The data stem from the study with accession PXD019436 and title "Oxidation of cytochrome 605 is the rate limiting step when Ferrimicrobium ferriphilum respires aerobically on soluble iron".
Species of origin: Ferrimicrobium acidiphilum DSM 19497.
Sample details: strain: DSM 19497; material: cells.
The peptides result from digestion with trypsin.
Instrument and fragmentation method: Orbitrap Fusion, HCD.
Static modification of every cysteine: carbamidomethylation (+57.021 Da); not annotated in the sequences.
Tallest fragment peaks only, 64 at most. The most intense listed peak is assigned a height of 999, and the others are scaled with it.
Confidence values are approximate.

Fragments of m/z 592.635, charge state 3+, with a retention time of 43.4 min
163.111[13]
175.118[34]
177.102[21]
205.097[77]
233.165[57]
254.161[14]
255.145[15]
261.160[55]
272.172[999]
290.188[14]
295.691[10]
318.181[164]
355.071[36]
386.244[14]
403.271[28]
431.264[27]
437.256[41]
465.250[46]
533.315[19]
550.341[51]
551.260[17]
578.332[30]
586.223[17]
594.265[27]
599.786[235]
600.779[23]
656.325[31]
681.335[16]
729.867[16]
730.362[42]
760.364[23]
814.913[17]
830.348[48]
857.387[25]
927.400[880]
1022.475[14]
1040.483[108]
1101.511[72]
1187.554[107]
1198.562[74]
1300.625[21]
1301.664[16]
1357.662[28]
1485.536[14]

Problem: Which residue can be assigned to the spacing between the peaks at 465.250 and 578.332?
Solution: The spacing of 113.082 matches leucine or isoleucine (L/I), whose residue mass is 113.084.

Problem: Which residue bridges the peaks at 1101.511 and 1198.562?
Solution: Taking the difference yields 97.051, in agreement with proline (P), residue mass 97.053.

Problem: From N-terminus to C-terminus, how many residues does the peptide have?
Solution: Residues: 15.

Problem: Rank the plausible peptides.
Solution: FGIFLPPFHDFADPR, probability 99%

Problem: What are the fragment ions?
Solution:
175.12 → y(1)+
177.10 → a(2)+
205.10 → b(2)+
233.17 → int. IF-CO
254.16 → y(2)-H2O+
255.15 → y(2)-NH3+
261.16 → int. IF
272.17 → y(2)+
290.19 → a(3)+
318.18 → b(3)+
431.26 → int. GIFL
437.26 → a(4)+
465.25 → b(4)+
550.34 → a(5)+
551.26 → y(9)++
578.33 → b(5)+
594.27 → int. PPFHD
599.79 → y(10)++
656.33 → y(11)++
729.87 → y(12)++
814.91 → y(14)++
857.39 → y(7)+
1101.51 → y(9)+
1198.56 → y(10)+

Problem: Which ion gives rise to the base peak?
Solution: m/z 272.172 is y(2)+: the last 2 residues (PR), charge 1+.

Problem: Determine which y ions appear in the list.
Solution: y1, y2, y7, y9, y10, y11, y12 and y14.

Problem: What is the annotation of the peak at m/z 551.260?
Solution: The ion y(9)++ gives the peak at m/z 551.260; it corresponds to the last 9 residues (PFHDFADPR), charge 2+.